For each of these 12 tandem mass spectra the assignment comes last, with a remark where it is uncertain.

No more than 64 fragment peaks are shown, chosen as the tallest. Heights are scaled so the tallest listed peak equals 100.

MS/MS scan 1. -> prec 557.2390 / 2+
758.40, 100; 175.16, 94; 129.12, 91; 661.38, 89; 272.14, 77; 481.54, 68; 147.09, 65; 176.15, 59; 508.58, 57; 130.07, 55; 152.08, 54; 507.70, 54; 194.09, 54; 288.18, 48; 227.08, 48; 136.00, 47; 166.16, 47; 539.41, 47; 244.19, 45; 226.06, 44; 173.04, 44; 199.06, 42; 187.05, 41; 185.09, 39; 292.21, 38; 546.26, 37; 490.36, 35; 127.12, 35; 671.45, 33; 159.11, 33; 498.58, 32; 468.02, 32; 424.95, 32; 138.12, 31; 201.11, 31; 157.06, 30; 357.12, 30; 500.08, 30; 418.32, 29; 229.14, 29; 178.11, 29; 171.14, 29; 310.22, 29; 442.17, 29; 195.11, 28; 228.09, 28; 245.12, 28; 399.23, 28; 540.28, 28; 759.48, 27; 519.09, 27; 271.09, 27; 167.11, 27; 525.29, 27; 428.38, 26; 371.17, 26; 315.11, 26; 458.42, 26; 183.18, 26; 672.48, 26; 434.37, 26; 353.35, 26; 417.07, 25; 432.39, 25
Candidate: AGESYT(ph)HIR
Posterior probability: 60%
Other candidates: AGES(ph)YTHIR, 35%
Too few site-determining ions to place the modification firmly.
From protein: SH2 domain-containing protein 3C (Sh2d3c, Q9QZS8); Location: 269-277
Peak assignments (best match):
758.40, 100 "y6-H3PO4"; 175.16, 94 "y1"; 129.12, 91 "b2"; 661.38, 89 "?"; 272.14, 77 "?"; 481.54, 68 "?"; 147.09, 65 "?"; 176.15, 59 "?"; 508.58, 57 "precursor-H3PO4++"; 130.07, 55 "?"; 152.08, 54 "?"; 507.70, 54 "?"; 194.09, 54 "?"; 288.18, 48 "y2"; 227.08, 48 "?"; 136.00, 47 "imm. Y"; 166.16, 47 "?"; 539.41, 47 "?"; 244.19, 45 "?"; 226.06, 44 "?"; 173.04, 44 "?"; 199.06, 42 "?"; 187.05, 41 "?"; 185.09, 39 "?"; 292.21, 38 "?"; 546.26, 37 "?"; 490.36, 35 "?"; 127.12, 35 "?"; 671.45, 33 "y5-H3PO4"; 159.11, 33 "?"; 498.58, 32 "?"; 468.02, 32 "?"; 424.95, 32 "?"; 138.12, 31 "?"; 201.11, 31 "?"; 157.06, 30 "?"; 357.12, 30 "?"; 500.08, 30 "?"; 418.32, 29 "?"; 229.14, 29 "?"; 178.11, 29 "?"; 171.14, 29 "?"; 310.22, 29 "?"; 442.17, 29 "?"; 195.11, 28 "?"; 228.09, 28 "?"; 245.12, 28 "?"; 399.23, 28 "?"; 540.28, 28 "?"; 759.48, 27 "y6-H3PO4 isotope"; 519.09, 27 "?"; 271.09, 27 "?"; 167.11, 27 "?"; 525.29, 27 "?"; 428.38, 26 "?"; 371.17, 26 "?"; 315.11, 26 "?"; 458.42, 26 "?"; 183.18, 26 "?"; 672.48, 26 "?"; 434.37, 26 "?"; 353.35, 26 "?"; 417.07, 25 "?"; 432.39, 25 "?"

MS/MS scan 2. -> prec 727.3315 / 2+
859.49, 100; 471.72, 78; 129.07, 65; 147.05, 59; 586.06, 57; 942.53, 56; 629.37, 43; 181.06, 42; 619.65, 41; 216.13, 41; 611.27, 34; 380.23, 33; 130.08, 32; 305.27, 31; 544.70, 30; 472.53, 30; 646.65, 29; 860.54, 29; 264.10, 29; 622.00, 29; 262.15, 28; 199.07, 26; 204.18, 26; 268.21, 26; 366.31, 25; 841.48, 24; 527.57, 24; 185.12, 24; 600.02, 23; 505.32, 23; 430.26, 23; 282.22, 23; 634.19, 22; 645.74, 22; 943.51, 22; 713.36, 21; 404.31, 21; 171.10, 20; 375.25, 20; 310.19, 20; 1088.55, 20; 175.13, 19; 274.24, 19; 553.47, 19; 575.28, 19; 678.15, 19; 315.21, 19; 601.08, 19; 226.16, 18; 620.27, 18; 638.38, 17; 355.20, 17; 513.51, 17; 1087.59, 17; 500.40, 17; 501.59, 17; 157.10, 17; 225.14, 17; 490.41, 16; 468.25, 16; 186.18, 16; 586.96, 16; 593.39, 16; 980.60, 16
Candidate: SQPTT(ph)PQETVTGK
Posterior probability: 99%
Explained intensity: 38%; From protein: Protein piccolo (Pclo, Q9QYX7); Location: 856-868
Peak assignments:
859.49, 100 "y8"; 471.72, 78 "y9-H3PO4++"; 129.07, 65 "y1-H2O"; 147.05, 59 "y1"; 586.06, 57 "?"; 942.53, 56 "y9-H3PO4"; 629.37, 43 "?"; 181.06, 42 "?"; 619.65, 41 "y11++"; 216.13, 41 "b2"; 611.27, 34 "?"; 380.23, 33 "?"; 130.08, 32 "?"; 305.27, 31 "y3"; 544.70, 30 "?"; 472.53, 30 "?"; 646.65, 29 "?"; 860.54, 29 "y8 isotope"; 264.10, 29 "?"; 622.00, 29 "?"; 262.15, 28 "?"; 199.07, 26 "b2-NH3"; 204.18, 26 "y2"; 268.21, 26 "?"; 366.31, 25 "?"; 841.48, 24 "y8-H2O"; 527.57, 24 "?"; 185.12, 24 "?"; 600.02, 23 "?"; 505.32, 23 "y5"; 430.26, 23 "y8++"; 282.22, 23 "?"; 634.19, 22 "?"; 645.74, 22 "?"; 943.51, 22 "y9-H3PO4 isotope"; 713.36, 21 "?"; 404.31, 21 "y4"; 171.10, 20 "?"; 375.25, 20 "?"; 310.19, 20 "?"; 1088.55, 20 "?"; 175.13, 19 "?"; 274.24, 19 "?"; 553.47, 19 "?"; 575.28, 19 "?"; 678.15, 19 "?"; 315.21, 19 "?"; 601.08, 19 "?"; 226.16, 18 "?"; 620.27, 18 "?"; 638.38, 17 "?"; 355.20, 17 "?"; 513.51, 17 "?"; 1087.59, 17 "?"; 500.40, 17 "?"; 501.59, 17 "?"; 157.10, 17 "?"; 225.14, 17 "?"; 490.41, 16 "?"; 468.25, 16 "?"; 186.18, 16 "?"; 586.96, 16 "?"; 593.39, 16 "?"; 980.60, 16 "?"

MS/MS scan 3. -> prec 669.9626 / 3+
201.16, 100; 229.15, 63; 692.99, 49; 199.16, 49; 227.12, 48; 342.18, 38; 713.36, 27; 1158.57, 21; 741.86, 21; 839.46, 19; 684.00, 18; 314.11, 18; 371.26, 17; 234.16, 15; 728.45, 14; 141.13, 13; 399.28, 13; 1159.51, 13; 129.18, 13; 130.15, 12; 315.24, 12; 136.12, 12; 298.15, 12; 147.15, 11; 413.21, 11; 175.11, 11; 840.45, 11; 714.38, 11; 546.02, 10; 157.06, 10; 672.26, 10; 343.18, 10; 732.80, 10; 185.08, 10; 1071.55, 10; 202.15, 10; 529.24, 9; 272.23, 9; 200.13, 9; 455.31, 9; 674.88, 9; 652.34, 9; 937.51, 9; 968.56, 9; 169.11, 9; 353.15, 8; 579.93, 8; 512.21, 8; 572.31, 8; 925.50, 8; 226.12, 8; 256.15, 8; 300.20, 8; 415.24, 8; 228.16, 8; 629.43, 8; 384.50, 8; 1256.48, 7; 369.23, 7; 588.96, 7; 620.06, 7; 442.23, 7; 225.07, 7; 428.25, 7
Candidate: DIILAPESCEGS(ph)PSSAHSK
Posterior probability: 90%
Other candidates: DIILAPES(ph)CEGSPSSAHSK, 5%
Too few site-determining ions to place the modification firmly.
Explained intensity: 51%; From protein: Lethal(2) giant larvae protein homolog 1 (Llgl1, Q80Y17); Location: 975-993
Peak assignments (best match):
201.16, 100 "a2"; 229.15, 63 "b2"; 692.99, 49 "y14-H3PO4++ or y13++"; 199.16, 49 "?"; 227.12, 48 "?"; 342.18, 38 "b3"; 713.36, 27 "y7"; 1158.57, 21 "?"; 741.86, 21 "y14++"; 839.46, 19 "b8"; 684.00, 18 "?"; 314.11, 18 "?"; 371.26, 17 "y3"; 234.16, 15 "y2"; 728.45, 14 "y15-H3PO4++"; 141.13, 13 "?"; 399.28, 13 "?"; 1159.51, 13 "?"; 129.18, 13 "y1-H2O"; 130.15, 12 "?"; 315.24, 12 "?"; 136.12, 12 "?"; 298.15, 12 "?"; 147.15, 11 "y1"; 413.21, 11 "?"; 175.11, 11 "?"; 840.45, 11 "b8 isotope"; 714.38, 11 "y7 isotope"; 546.02, 10 "?"; 157.06, 10 "?"; 672.26, 10 "?"; 343.18, 10 "?"; 732.80, 10 "y14-H2O++"; 185.08, 10 "?"; 1071.55, 10 "b10"; 202.15, 10 "?"; 529.24, 9 "y5"; 272.23, 9 "?"; 200.13, 9 "?"; 455.31, 9 "b4"; 674.88, 9 "?"; 652.34, 9 "?"; 937.51, 9 "y9"; 968.56, 9 "?"; 169.11, 9 "?"; 353.15, 8 "y3-H2O"; 579.93, 8 "y12-H3PO4++"; 512.21, 8 "y5-NH3"; 572.31, 8 "?"; 925.50, 8 "?"; 226.12, 8 "?"; 256.15, 8 "?"; 300.20, 8 "?"; 415.24, 8 "?"; 228.16, 8 "?"; 629.43, 8 "?"; 384.50, 8 "?"; 1256.48, 7 "y12"; 369.23, 7 "?"; 588.96, 7 "?"; 620.06, 7 "?"; 442.23, 7 "y4"; 225.07, 7 "?"; 428.25, 7 "?"

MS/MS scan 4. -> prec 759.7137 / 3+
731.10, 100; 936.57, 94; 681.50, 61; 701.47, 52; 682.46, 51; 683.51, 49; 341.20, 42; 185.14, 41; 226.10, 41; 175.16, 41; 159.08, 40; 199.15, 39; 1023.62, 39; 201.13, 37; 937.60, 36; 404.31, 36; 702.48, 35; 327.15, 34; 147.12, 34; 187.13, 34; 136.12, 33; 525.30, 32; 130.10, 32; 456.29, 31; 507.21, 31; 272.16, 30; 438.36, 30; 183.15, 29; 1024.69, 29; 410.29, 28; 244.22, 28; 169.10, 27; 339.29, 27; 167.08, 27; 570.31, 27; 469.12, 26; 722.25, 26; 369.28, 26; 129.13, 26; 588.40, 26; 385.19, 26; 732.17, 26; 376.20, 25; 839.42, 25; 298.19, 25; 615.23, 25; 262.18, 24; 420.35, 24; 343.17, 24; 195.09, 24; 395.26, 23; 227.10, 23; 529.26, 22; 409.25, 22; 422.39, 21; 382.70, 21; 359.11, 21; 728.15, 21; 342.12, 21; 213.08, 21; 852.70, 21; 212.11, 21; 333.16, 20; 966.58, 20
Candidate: SS(ph)PPAPSLPPGSVSPGTPQALPR
Posterior probability: 50%
Other candidates: SSPPAPS(ph)LPPGSVSPGTPQALPR, 35%; S(ph)SPPAPSLPPGSVSPGTPQALPR, 10%
Too few site-determining ions to place the modification firmly.
From protein: SH3 domain-binding protein 1 (Sh3bp1, P55194); Location: 576-598
Peak assignments (best match):
731.10, 100 "y15++"; 936.57, 94 "y9"; 681.50, 61 "y6"; 701.47, 52 "?"; 682.46, 51 "?"; 683.51, 49 "?"; 341.20, 42 "y6++"; 185.14, 41 "?"; 226.10, 41 "?"; 175.16, 41 "y1"; 159.08, 40 "?"; 199.15, 39 "?"; 1023.62, 39 "y10"; 201.13, 37 "?"; 937.60, 36 "y9 isotope"; 404.31, 36 "?"; 702.48, 35 "?"; 327.15, 34 "?"; 147.12, 34 "?"; 187.13, 34 "?"; 136.12, 33 "?"; 525.30, 32 "?"; 130.10, 32 "?"; 456.29, 31 "y4"; 507.21, 31 "?"; 272.16, 30 "y2"; 438.36, 30 "y4-H2O"; 183.15, 29 "?"; 1024.69, 29 "y10 isotope"; 410.29, 28 "?"; 244.22, 28 "?"; 169.10, 27 "?"; 339.29, 27 "?"; 167.08, 27 "?"; 570.31, 27 "?"; 469.12, 26 "?"; 722.25, 26 "?"; 369.28, 26 "?"; 129.13, 26 "?"; 588.40, 26 "?"; 385.19, 26 "y3"; 732.17, 26 "?"; 376.20, 25 "?"; 839.42, 25 "y8"; 298.19, 25 "?"; 615.23, 25 "?"; 262.18, 24 "?"; 420.35, 24 "y8++"; 343.17, 24 "?"; 195.09, 24 "?"; 395.26, 23 "?"; 227.10, 23 "?"; 529.26, 22 "b12-H3PO4++"; 409.25, 22 "?"; 422.39, 21 "?"; 382.70, 21 "?"; 359.11, 21 "?"; 728.15, 21 "?"; 342.12, 21 "?"; 213.08, 21 "?"; 852.70, 21 "?"; 212.11, 21 "?"; 333.16, 20 "?"; 966.58, 20 "?"

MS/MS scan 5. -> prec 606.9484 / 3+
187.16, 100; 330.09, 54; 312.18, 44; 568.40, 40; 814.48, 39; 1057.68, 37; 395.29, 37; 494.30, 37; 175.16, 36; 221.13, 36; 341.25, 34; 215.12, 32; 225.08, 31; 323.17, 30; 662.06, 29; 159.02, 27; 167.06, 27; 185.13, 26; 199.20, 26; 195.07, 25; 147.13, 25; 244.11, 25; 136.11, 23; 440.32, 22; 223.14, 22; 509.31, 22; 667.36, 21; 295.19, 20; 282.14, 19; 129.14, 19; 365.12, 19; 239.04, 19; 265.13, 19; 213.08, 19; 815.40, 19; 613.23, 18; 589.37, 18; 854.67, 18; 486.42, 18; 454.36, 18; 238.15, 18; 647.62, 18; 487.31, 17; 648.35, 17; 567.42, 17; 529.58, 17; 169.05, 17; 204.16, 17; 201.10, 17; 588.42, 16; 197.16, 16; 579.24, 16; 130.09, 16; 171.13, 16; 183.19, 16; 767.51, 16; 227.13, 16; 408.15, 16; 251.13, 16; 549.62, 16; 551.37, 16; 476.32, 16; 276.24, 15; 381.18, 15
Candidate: TLDPS(ph)PAGWFVQQHR
Posterior probability: 99%
Explained intensity: 38%; From protein: Serine/threonine-protein kinase 11-interacting protein (Stk11ip, Q3TAA7); Location: 401-415
Peak assignments:
187.16, 100 "a2"; 330.09, 54 "b3"; 312.18, 44 "y2"; 568.40, 40 "y4"; 814.48, 39 "y6"; 1057.68, 37 "y8"; 395.29, 37 "?"; 494.30, 37 "b9-H2O++"; 175.16, 36 "y1"; 221.13, 36 "?"; 341.25, 34 "?"; 215.12, 32 "b2"; 225.08, 31 "?"; 323.17, 30 "?"; 662.06, 29 "?"; 159.02, 27 "imm. W"; 167.06, 27 "?"; 185.13, 26 "?"; 199.20, 26 "?"; 195.07, 25 "?"; 147.13, 25 "?"; 244.11, 25 "?"; 136.11, 23 "?"; 440.32, 22 "y3"; 223.14, 22 "?"; 509.31, 22 "?"; 667.36, 21 "y5"; 295.19, 20 "y2-NH3"; 282.14, 19 "?"; 129.14, 19 "?"; 365.12, 19 "?"; 239.04, 19 "?"; 265.13, 19 "?"; 213.08, 19 "?"; 815.40, 19 "y6 isotope"; 613.23, 18 "?"; 589.37, 18 "?"; 854.67, 18 "?"; 486.42, 18 "?"; 454.36, 18 "b9-H3PO4++"; 238.15, 18 "?"; 647.62, 18 "?"; 487.31, 17 "?"; 648.35, 17 "?"; 567.42, 17 "?"; 529.58, 17 "y8++"; 169.05, 17 "?"; 204.16, 17 "?"; 201.10, 17 "?"; 588.42, 16 "?"; 197.16, 16 "b2-H2O"; 579.24, 16 "?"; 130.09, 16 "?"; 171.13, 16 "?"; 183.19, 16 "?"; 767.51, 16 "?"; 227.13, 16 "?"; 408.15, 16 "?"; 251.13, 16 "?"; 549.62, 16 "?"; 551.37, 16 "?"; 476.32, 16 "?"; 276.24, 15 "?"; 381.18, 15 "?"

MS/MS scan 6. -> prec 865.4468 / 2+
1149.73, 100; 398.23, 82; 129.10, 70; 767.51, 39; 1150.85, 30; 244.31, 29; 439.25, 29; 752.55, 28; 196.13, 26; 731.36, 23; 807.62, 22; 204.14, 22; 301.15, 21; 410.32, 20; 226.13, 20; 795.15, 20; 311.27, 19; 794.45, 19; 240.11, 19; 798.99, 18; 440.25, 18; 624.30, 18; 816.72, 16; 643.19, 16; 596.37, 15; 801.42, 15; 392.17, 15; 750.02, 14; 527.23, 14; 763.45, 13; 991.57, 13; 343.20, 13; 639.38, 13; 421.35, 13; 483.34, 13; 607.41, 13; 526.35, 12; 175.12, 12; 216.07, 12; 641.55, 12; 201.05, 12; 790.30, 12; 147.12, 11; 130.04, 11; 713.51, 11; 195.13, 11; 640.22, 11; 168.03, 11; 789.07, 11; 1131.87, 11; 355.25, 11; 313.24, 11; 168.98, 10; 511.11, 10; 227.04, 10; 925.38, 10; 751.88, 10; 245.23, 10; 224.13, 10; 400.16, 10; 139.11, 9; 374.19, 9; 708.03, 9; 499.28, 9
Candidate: TS(ph)PSKPSSAPALKPGPK
Posterior probability: 85%
Other candidates: T(ph)SPSKPSSAPALKPGPK, 10%
Too few site-determining ions to place the modification firmly.
Explained intensity: 38%; From protein: Microtubule-associated protein 4 (Map4, P27546); Location: 759-775
Peak assignments (best match):
1149.73, 100 "y12"; 398.23, 82 "y4"; 129.10, 70 "y1-H2O"; 767.51, 39 "?"; 1150.85, 30 "y12 isotope"; 244.31, 29 "y2"; 439.25, 29 "?"; 752.55, 28 "?"; 196.13, 26 "?"; 731.36, 23 "?"; 807.62, 22 "y8"; 204.14, 22 "?"; 301.15, 21 "y3"; 410.32, 20 "?"; 226.13, 20 "y2-H2O"; 795.15, 20 "?"; 311.27, 19 "?"; 794.45, 19 "?"; 240.11, 19 "?"; 798.99, 18 "?"; 440.25, 18 "?"; 624.30, 18 "?"; 816.72, 16 "precursor-H3PO4++"; 643.19, 16 "?"; 596.37, 15 "?"; 801.42, 15 "?"; 392.17, 15 "?"; 750.02, 14 "?"; 527.23, 14 "?"; 763.45, 13 "?"; 991.57, 13 "?"; 343.20, 13 "?"; 639.38, 13 "y6"; 421.35, 13 "?"; 483.34, 13 "b5-H3PO4"; 607.41, 13 "?"; 526.35, 12 "y5"; 175.12, 12 "?"; 216.07, 12 "?"; 641.55, 12 "?"; 201.05, 12 "?"; 790.30, 12 "?"; 147.12, 11 "y1"; 130.04, 11 "?"; 713.51, 11 "?"; 195.13, 11 "?"; 640.22, 11 "?"; 168.03, 11 "?"; 789.07, 11 "?"; 1131.87, 11 "?"; 355.25, 11 "b4-H3PO4"; 313.24, 11 "?"; 168.98, 10 "?"; 511.11, 10 "?"; 227.04, 10 "?"; 925.38, 10 "?"; 751.88, 10 "?"; 245.23, 10 "?"; 224.13, 10 "?"; 400.16, 10 "?"; 139.11, 9 "?"; 374.19, 9 "?"; 708.03, 9 "?"; 499.28, 9 "?"

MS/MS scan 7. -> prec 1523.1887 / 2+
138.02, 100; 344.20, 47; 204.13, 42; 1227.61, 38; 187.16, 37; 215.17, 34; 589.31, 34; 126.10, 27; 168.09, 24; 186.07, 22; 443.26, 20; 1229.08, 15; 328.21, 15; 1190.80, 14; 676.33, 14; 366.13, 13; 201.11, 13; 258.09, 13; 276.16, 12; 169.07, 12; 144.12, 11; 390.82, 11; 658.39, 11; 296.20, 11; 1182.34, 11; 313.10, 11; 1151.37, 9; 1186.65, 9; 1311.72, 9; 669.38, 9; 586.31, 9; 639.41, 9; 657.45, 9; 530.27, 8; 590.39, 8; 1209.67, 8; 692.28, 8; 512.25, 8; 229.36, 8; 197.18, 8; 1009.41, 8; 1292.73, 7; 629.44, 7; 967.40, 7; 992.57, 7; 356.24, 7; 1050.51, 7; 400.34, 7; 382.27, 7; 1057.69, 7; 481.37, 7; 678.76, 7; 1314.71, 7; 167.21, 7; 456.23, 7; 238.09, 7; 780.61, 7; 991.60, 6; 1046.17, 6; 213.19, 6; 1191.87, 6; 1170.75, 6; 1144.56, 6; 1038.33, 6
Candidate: no confident match

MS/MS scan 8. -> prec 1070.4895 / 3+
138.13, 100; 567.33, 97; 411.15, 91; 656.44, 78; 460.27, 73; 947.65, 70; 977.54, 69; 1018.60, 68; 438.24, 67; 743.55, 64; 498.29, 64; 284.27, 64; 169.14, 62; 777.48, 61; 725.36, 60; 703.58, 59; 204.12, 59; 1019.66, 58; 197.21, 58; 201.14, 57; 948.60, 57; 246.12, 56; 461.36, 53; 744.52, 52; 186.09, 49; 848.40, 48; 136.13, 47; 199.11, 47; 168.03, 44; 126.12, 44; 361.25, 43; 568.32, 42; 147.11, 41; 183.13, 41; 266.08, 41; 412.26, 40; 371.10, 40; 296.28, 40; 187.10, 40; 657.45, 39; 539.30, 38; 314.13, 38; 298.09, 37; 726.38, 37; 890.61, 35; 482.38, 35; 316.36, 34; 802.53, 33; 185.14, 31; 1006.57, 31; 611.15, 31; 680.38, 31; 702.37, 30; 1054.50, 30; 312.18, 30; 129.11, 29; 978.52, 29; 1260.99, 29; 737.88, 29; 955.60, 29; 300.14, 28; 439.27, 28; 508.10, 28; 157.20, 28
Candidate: no peptide assigned

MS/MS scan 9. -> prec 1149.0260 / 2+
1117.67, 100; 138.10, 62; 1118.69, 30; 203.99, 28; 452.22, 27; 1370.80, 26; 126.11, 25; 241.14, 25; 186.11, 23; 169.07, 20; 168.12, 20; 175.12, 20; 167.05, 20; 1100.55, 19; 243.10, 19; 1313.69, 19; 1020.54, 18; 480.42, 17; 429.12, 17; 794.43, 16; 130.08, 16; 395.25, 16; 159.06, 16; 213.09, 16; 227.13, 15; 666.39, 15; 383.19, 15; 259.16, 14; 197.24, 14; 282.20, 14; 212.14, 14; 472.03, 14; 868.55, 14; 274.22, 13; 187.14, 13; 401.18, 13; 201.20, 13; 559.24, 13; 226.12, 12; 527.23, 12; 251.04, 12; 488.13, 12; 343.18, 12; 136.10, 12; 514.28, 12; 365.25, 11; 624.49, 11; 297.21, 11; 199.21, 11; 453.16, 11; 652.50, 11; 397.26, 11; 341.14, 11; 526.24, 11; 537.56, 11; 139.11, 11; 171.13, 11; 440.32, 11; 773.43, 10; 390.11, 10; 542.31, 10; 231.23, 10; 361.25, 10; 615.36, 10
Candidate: unassigned

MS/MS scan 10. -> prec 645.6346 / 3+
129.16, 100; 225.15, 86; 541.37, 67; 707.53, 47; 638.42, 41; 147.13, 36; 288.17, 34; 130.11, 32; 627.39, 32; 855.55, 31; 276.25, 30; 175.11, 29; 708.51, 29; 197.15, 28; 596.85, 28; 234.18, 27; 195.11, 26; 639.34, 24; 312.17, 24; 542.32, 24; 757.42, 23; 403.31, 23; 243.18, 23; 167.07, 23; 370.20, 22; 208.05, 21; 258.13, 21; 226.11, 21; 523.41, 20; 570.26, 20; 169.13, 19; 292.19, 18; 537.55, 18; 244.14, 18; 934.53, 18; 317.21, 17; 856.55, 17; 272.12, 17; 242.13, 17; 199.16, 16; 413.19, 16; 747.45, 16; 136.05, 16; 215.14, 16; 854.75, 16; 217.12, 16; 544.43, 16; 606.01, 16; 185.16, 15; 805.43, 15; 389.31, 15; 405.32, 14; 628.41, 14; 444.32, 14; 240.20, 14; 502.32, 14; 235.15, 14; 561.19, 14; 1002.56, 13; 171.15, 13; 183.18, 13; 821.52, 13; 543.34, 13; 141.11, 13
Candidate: SHSEEGLDFKPS(ph)PPLSK
Posterior probability: 99%
Explained intensity: 41%; From protein: Calmin (Clmn, Q8C5W0); Location: 713-729
Peak assignments:
129.16, 100 "y1-H2O"; 225.15, 86 "b2"; 541.37, 67 "y5"; 707.53, 47 "y7-H3PO4"; 638.42, 41 "?"; 147.13, 36 "y1"; 288.17, 34 "?"; 130.11, 32 "?"; 627.39, 32 "b6"; 855.55, 31 "?"; 276.25, 30 "?"; 175.11, 29 "?"; 708.51, 29 "?"; 197.15, 28 "a2"; 596.85, 28 "?"; 234.18, 27 "y2"; 195.11, 26 "?"; 639.34, 24 "?"; 312.17, 24 "b3"; 542.32, 24 "y5 isotope"; 757.42, 23 "?"; 403.31, 23 "y7++"; 243.18, 23 "?"; 167.07, 23 "?"; 370.20, 22 "?"; 208.05, 21 "?"; 258.13, 21 "?"; 226.11, 21 "?"; 523.41, 20 "y5-H2O"; 570.26, 20 "b5"; 169.13, 19 "?"; 292.19, 18 "?"; 537.55, 18 "?"; 244.14, 18 "?"; 934.53, 18 "?"; 317.21, 17 "?"; 856.55, 17 "?"; 272.12, 17 "?"; 242.13, 17 "?"; 199.16, 16 "?"; 413.19, 16 "a4"; 747.45, 16 "?"; 136.05, 16 "?"; 215.14, 16 "?"; 854.75, 16 "?"; 217.12, 16 "y2-NH3"; 544.43, 16 "?"; 606.01, 16 "?"; 185.16, 15 "?"; 805.43, 15 "y7"; 389.31, 15 "?"; 405.32, 14 "?"; 628.41, 14 "b6 isotope"; 444.32, 14 "y4"; 240.20, 14 "?"; 502.32, 14 "?"; 235.15, 14 "?"; 561.19, 14 "?"; 1002.56, 13 "b9"; 171.15, 13 "?"; 183.18, 13 "?"; 821.52, 13 "?"; 543.34, 13 "?"; 141.11, 13 "?"

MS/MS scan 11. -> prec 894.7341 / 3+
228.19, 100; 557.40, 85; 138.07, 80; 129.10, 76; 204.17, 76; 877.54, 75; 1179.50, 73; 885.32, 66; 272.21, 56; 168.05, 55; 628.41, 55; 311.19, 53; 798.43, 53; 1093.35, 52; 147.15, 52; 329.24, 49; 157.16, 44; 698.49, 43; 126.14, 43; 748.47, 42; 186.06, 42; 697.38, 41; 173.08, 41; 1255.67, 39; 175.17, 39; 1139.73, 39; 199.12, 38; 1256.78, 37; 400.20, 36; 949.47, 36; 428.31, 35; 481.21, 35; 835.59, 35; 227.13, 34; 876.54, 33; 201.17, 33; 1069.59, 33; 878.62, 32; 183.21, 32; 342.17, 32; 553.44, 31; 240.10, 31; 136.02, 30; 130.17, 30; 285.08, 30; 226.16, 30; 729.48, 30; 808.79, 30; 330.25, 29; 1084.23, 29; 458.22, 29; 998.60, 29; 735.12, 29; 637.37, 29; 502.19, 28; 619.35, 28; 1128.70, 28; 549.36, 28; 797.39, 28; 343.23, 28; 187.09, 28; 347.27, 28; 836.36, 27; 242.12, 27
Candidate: no confident match

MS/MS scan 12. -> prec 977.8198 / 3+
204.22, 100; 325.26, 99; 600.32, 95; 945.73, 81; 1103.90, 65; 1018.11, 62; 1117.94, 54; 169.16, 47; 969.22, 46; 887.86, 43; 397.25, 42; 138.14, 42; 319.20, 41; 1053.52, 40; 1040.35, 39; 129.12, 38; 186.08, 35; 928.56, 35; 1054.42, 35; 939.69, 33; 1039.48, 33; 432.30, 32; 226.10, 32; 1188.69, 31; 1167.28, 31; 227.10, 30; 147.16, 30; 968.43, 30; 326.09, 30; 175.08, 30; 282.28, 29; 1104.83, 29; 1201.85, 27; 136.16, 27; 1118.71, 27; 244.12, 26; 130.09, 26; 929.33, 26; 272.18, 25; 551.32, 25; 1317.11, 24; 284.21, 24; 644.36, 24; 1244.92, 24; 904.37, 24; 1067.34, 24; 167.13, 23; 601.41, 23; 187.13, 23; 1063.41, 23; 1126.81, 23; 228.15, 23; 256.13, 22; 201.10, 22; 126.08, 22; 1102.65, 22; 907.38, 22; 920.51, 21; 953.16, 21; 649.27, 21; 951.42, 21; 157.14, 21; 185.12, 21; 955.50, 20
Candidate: RVS(ph)PEPELQLRPYQMEVAQPALDGK
Posterior probability: 99%
Explained intensity: 40%; From protein: Interferon-induced helicase C domain-containing protein 1 (Ifih1, Q8R5F7); Location: 300-324
Peak assignments:
204.22, 100 "y2"; 325.26, 99 "b3-H3PO4 or b5++"; 600.32, 95 "y6"; 945.73, 81 "?"; 1103.90, 65 "?"; 1018.11, 62 "?"; 1117.94, 54 "b19-H3PO4++"; 169.16, 47 "?"; 969.22, 46 "?"; 887.86, 43 "b14++"; 397.25, 42 "?"; 138.14, 42 "?"; 319.20, 41 "y3"; 1053.52, 40 "b18-H3PO4++"; 1040.35, 39 "?"; 129.12, 38 "a1 or y1-H2O"; 186.08, 35 "y2-H2O"; 928.56, 35 "?"; 1054.42, 35 "?"; 939.69, 33 "?"; 1039.48, 33 "?"; 432.30, 32 "y4"; 226.10, 32 "?"; 1188.69, 31 "?"; 1167.28, 31 "?"; 227.10, 30 "?"; 147.16, 30 "y1"; 968.43, 30 "b16-H3PO4++"; 326.09, 30 "?"; 175.08, 30 "?"; 282.28, 29 "?"; 1104.83, 29 "?"; 1201.85, 27 "b21-H3PO4++"; 136.16, 27 "imm. Y"; 1118.71, 27 "?"; 244.12, 26 "?"; 130.09, 26 "?"; 929.33, 26 "?"; 272.18, 25 "?"; 551.32, 25 "b5-H3PO4"; 1317.11, 24 "?"; 284.21, 24 "?"; 644.36, 24 "?"; 1244.92, 24 "?"; 904.37, 24 "b15-H3PO4++ or b23-H2O+++"; 1067.34, 24 "b17++"; 167.13, 23 "?"; 601.41, 23 "y6 isotope"; 187.13, 23 "?"; 1063.41, 23 "?"; 1126.81, 23 "?"; 228.15, 23 "?"; 256.13, 22 "b2"; 201.10, 22 "?"; 126.08, 22 "?"; 1102.65, 22 "b18++"; 907.38, 22 "?"; 920.51, 21 "?"; 953.16, 21 "b15++"; 649.27, 21 "b5"; 951.42, 21 "?"; 157.14, 21 "?"; 185.12, 21 "?"; 955.50, 20 "?"

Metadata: Biological source: Mus musculus. Instrument | Orbitrap Fusion Lumos. Fragment tolerance: 0.5 m/z.